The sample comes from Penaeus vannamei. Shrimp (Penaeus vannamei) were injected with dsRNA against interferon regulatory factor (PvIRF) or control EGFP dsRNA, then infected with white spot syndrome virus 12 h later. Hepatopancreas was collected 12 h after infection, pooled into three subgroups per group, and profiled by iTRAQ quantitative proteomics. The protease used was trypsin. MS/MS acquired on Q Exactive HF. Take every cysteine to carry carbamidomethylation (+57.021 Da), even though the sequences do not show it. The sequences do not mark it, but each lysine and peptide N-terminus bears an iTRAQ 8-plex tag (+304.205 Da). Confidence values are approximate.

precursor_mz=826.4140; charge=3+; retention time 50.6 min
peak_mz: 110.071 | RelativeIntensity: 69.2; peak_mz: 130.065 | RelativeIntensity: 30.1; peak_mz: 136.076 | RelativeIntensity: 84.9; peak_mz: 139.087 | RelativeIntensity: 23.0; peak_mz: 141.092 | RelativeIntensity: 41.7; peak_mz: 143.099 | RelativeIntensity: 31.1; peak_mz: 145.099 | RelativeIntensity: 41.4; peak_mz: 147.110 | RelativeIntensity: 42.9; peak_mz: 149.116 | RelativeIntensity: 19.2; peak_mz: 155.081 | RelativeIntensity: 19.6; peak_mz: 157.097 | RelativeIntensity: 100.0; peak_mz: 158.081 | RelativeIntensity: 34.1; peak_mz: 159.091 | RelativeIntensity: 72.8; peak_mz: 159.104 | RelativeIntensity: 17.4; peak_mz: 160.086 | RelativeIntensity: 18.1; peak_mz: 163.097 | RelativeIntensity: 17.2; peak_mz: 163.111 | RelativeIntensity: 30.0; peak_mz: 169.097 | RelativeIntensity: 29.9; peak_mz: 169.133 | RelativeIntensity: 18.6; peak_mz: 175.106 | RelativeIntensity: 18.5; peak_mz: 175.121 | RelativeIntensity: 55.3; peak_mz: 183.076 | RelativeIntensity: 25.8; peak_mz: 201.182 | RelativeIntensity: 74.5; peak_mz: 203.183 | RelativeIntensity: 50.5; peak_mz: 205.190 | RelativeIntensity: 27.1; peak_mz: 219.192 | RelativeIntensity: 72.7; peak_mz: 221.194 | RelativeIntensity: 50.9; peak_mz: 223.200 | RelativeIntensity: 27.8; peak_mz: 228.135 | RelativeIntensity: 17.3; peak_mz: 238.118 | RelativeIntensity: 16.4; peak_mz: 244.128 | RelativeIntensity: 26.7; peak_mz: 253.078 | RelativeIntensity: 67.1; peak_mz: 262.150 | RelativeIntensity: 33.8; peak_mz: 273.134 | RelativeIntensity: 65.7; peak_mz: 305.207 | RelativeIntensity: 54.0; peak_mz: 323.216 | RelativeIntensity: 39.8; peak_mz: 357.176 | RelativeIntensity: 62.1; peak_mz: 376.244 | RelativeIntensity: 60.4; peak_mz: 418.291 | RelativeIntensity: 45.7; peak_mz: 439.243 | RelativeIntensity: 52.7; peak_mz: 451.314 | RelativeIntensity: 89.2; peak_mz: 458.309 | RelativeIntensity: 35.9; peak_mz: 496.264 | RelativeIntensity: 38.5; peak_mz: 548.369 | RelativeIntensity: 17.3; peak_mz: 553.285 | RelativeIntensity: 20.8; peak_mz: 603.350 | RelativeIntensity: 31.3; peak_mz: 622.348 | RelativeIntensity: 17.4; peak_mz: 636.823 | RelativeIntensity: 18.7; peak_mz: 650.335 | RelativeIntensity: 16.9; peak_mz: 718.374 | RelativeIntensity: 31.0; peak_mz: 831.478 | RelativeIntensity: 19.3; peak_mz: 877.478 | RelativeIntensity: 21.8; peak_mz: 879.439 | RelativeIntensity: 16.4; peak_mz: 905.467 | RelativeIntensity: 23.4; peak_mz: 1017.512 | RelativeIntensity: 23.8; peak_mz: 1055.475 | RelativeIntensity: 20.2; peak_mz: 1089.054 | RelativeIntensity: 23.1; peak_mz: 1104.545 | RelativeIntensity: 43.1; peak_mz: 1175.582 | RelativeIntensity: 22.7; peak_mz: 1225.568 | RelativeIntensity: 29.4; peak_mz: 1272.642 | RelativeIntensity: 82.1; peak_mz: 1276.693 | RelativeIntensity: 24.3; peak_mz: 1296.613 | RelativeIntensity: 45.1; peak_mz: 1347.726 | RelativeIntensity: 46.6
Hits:
1. NWPYGPWPASGEIDIVESR | 0.90
PTMs: only the fixed ones | Formula: C107[13C]7H165N28[15N]O33 | Monoisotopic mass: 2476.2330 Da | Matched intensity: 21% | Backbone bonds with an ion: 8 of 18 | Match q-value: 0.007 | Protein: Lipopolysaccharide and beta-1,3-glucan binding protein (C7M84_006196, A0A423TFI6) | Order not fixed by the main ion series: N1-W7, G11-I13, I15-E17
Fragment matches:
peak_mz: 110.071 | RelativeIntensity: 69.2 | label: unassigned; peak_mz: 130.065 | RelativeIntensity: 30.1 | label: unassigned; peak_mz: 136.076 | RelativeIntensity: 84.9 | label: Imm-Y; peak_mz: 139.087 | RelativeIntensity: 23.0 | label: unassigned; peak_mz: 141.092 | RelativeIntensity: 41.7 | label: unassigned; peak_mz: 143.099 | RelativeIntensity: 31.1 | label: unassigned; peak_mz: 145.099 | RelativeIntensity: 41.4 | label: unassigned; peak_mz: 147.110 | RelativeIntensity: 42.9 | label: unassigned; peak_mz: 149.116 | RelativeIntensity: 19.2 | label: unassigned; peak_mz: 155.081 | RelativeIntensity: 19.6 | label: unassigned; peak_mz: 157.097 | RelativeIntensity: 100.0 | label: unassigned; peak_mz: 158.081 | RelativeIntensity: 34.1 | label: unassigned; peak_mz: 159.091 | RelativeIntensity: 72.8 | label: Imm-W; peak_mz: 159.104 | RelativeIntensity: 17.4 | label: unassigned; peak_mz: 160.086 | RelativeIntensity: 18.1 | label: unassigned; peak_mz: 163.097 | RelativeIntensity: 17.2 | label: unassigned; peak_mz: 163.111 | RelativeIntensity: 30.0 | label: unassigned; peak_mz: 169.097 | RelativeIntensity: 29.9 | label: unassigned; peak_mz: 169.133 | RelativeIntensity: 18.6 | label: unassigned; peak_mz: 175.106 | RelativeIntensity: 18.5 | label: unassigned; peak_mz: 175.121 | RelativeIntensity: 55.3 | label: y1; peak_mz: 183.076 | RelativeIntensity: 25.8 | label: unassigned; peak_mz: 201.182 | RelativeIntensity: 74.5 | label: unassigned; peak_mz: 203.183 | RelativeIntensity: 50.5 | label: unassigned; peak_mz: 205.190 | RelativeIntensity: 27.1 | label: unassigned; peak_mz: 219.192 | RelativeIntensity: 72.7 | label: unassigned; peak_mz: 221.194 | RelativeIntensity: 50.9 | label: unassigned; peak_mz: 223.200 | RelativeIntensity: 27.8 | label: unassigned; peak_mz: 228.135 | RelativeIntensity: 17.3 | label: unassigned; peak_mz: 238.118 | RelativeIntensity: 16.4 | label: unassigned; peak_mz: 244.128 | RelativeIntensity: 26.7 | label: unassigned; peak_mz: 253.078 | RelativeIntensity: 67.1 | label: unassigned; peak_mz: 262.150 | RelativeIntensity: 33.8 | label: y2; peak_mz: 273.134 | RelativeIntensity: 65.7 | label: unassigned; peak_mz: 305.207 | RelativeIntensity: 54.0 | label: unassigned; peak_mz: 323.216 | RelativeIntensity: 39.8 | label: unassigned; peak_mz: 357.176 | RelativeIntensity: 62.1 | label: unassigned; peak_mz: 376.244 | RelativeIntensity: 60.4 | label: unassigned; peak_mz: 418.291 | RelativeIntensity: 45.7 | label: unassigned; peak_mz: 439.243 | RelativeIntensity: 52.7 | label: unassigned; peak_mz: 451.314 | RelativeIntensity: 89.2 | label: unassigned; peak_mz: 458.309 | RelativeIntensity: 35.9 | label: unassigned; peak_mz: 496.264 | RelativeIntensity: 38.5 | label: unassigned; peak_mz: 548.369 | RelativeIntensity: 17.3 | label: unassigned; peak_mz: 553.285 | RelativeIntensity: 20.8 | label: unassigned; peak_mz: 603.350 | RelativeIntensity: 31.3 | label: y5; peak_mz: 622.348 | RelativeIntensity: 17.4 | label: unassigned; peak_mz: 636.823 | RelativeIntensity: 18.7 | label: y12^2+; peak_mz: 650.335 | RelativeIntensity: 16.9 | label: unassigned; peak_mz: 718.374 | RelativeIntensity: 31.0 | label: y6; peak_mz: 831.478 | RelativeIntensity: 19.3 | label: unassigned; peak_mz: 877.478 | RelativeIntensity: 21.8 | label: unassigned; peak_mz: 879.439 | RelativeIntensity: 16.4 | label: y16-H2O^2+; peak_mz: 905.467 | RelativeIntensity: 23.4 | label: unassigned; peak_mz: 1017.512 | RelativeIntensity: 23.8 | label: y9; peak_mz: 1055.475 | RelativeIntensity: 20.2 | label: unassigned; peak_mz: 1089.054 | RelativeIntensity: 23.1 | label: unassigned; peak_mz: 1104.545 | RelativeIntensity: 43.1 | label: y10; peak_mz: 1175.582 | RelativeIntensity: 22.7 | label: y11; peak_mz: 1225.568 | RelativeIntensity: 29.4 | label: unassigned; peak_mz: 1272.642 | RelativeIntensity: 82.1 | label: y12; peak_mz: 1276.693 | RelativeIntensity: 24.3 | label: unassigned; peak_mz: 1296.613 | RelativeIntensity: 45.1 | label: unassigned; peak_mz: 1347.726 | RelativeIntensity: 46.6 | label: unassigned